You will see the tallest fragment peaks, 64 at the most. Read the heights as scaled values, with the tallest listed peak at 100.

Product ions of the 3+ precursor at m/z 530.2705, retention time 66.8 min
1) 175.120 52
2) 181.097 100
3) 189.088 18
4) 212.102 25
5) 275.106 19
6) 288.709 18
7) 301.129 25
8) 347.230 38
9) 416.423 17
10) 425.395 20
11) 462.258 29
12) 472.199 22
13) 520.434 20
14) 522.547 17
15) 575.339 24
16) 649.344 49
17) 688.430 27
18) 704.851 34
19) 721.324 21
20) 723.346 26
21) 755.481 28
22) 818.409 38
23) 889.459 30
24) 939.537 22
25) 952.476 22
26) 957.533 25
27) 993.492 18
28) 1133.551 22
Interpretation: YQGTAENHLIDSIK
Confidence in the match: 90%
Share of listed intensity explained: 30%; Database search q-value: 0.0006; Protein match: Ras-related protein Rab-7b (Rab7b, Q8VEA8); Taxon: Mus musculus; Neutral mass: 1587.790 Da; Order taken from the database: Y1-Q2, G3-E6, N7-H8, S12-K14
Matched peaks:
275.106: b2-NH3
347.230: y3
462.258: y4
575.339: y5
649.344: y12^2+
688.430: y6
704.851: y13-NH3^2+
939.537: y8

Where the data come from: Organism: Mus musculus. Enzyme used for proteolysis: trypsin. Acquisition details: instrument Orbitrap Exploris 480, fragmentation HCD.